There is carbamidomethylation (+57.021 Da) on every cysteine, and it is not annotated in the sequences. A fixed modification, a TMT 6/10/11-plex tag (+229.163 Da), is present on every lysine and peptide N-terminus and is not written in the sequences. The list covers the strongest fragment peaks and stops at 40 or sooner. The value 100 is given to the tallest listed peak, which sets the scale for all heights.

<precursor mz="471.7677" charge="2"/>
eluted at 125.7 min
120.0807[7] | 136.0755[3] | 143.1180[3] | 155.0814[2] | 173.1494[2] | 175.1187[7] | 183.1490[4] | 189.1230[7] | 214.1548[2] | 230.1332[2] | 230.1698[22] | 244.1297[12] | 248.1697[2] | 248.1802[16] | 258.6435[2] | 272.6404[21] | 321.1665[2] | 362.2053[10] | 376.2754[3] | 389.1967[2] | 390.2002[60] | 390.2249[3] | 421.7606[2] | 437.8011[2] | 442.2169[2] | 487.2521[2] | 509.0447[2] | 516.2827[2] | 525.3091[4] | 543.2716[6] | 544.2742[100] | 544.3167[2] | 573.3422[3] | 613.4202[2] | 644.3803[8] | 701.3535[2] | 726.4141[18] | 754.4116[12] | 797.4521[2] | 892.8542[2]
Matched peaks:
internal PG	155.0814
y2+	189.1230
tag ion	230.1698
a1+	362.2053
b1+	390.2002
b2+	487.2521
a3+	516.2827
b3+	544.2742
a5+	726.4141
b5+	754.4116
Candidate peptides:
1) CPGPLAV	leaning, 75%

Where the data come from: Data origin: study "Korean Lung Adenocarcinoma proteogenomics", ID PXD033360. This one is from Homo sapiens. Experimental condition: material: lung tissue; clinical group: never-smoker lung adenocarcinoma without EGFR or ALK alteration; extract: tryptic peptides, high-pH reversed-phase fraction, global proteome; fraction: 12. Proteolytic enzyme: trypsin. For these measurements the instrument was Q Exactive and fragmentation was done by HCD.